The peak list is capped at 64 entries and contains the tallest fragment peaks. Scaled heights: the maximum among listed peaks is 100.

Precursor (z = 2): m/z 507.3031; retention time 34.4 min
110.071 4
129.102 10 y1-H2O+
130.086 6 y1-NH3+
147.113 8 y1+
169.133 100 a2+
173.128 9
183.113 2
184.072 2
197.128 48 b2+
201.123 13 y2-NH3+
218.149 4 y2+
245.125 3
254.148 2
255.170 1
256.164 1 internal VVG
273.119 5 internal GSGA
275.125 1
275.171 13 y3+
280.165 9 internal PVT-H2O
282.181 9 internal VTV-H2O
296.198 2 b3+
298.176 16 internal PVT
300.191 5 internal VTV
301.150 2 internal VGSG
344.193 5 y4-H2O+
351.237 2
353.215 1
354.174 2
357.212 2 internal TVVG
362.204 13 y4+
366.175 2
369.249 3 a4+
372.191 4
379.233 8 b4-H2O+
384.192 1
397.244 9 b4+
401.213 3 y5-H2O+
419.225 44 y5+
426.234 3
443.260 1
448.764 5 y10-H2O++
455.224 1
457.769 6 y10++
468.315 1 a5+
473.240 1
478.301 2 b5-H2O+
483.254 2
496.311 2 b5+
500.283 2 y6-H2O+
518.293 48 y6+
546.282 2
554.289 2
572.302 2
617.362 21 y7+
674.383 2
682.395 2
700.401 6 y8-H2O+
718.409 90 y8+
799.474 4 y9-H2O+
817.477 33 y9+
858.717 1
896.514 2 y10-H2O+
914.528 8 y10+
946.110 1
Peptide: VPVTVVGSGAK (firm, 99%)
Mods: none
Elemental formula: C45H80N12O14
Bond coverage: 10 of 10
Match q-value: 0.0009
Precursor neutral mass: 1012.592 Da
Specificity: one end was not made by the enzyme
Order taken from the database: none

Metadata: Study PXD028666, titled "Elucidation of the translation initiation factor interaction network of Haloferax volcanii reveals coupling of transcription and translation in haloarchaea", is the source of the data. Sample origin: Haloferax volcanii. Recorded for this sample: material: cytoplasmic extract, nickel affinity eluate; extract: His6-tag co-affinity isolation, tryptic digest. Digestion: trypsin. These are HCD spectra acquired on LTQ Orbitrap Velos.